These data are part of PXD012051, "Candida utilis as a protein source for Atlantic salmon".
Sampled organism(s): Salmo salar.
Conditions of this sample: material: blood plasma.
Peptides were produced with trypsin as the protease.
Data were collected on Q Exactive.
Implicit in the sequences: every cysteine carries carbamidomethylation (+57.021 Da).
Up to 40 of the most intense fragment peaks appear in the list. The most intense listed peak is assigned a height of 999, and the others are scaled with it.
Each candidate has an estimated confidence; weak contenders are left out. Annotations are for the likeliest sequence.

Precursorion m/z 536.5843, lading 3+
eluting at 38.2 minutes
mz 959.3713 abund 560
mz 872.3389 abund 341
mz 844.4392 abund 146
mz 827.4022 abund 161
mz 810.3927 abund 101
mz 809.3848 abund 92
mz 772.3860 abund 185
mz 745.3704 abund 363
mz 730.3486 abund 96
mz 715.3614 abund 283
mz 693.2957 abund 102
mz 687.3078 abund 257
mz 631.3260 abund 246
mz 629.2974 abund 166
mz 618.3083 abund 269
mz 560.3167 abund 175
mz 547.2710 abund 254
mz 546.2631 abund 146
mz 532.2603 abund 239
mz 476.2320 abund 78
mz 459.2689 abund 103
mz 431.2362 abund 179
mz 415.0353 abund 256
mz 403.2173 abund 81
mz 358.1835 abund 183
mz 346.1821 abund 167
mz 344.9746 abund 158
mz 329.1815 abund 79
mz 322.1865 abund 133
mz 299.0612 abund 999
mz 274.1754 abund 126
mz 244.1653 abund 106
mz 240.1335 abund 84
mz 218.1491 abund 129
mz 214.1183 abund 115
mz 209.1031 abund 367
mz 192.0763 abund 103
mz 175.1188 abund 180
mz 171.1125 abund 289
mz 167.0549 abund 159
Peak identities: 715.3614 [y7]; 618.3083 [y6]; 687.3078 [b6-H2O]; 547.2710 [y5]; 772.3860 [y8]; 358.1835 [y7^2]; 218.1491 [y2]; 240.1335 [internal PAA]; 329.1815 [y3-H2O]; 476.2320 [y4]
Top candidate: EDFKGQMGPAAEEAK (fairly confident)
Calculated mass: 1606.7297 Da
Cleavages seen: 6 of 14
Termini: one end was not made by the enzyme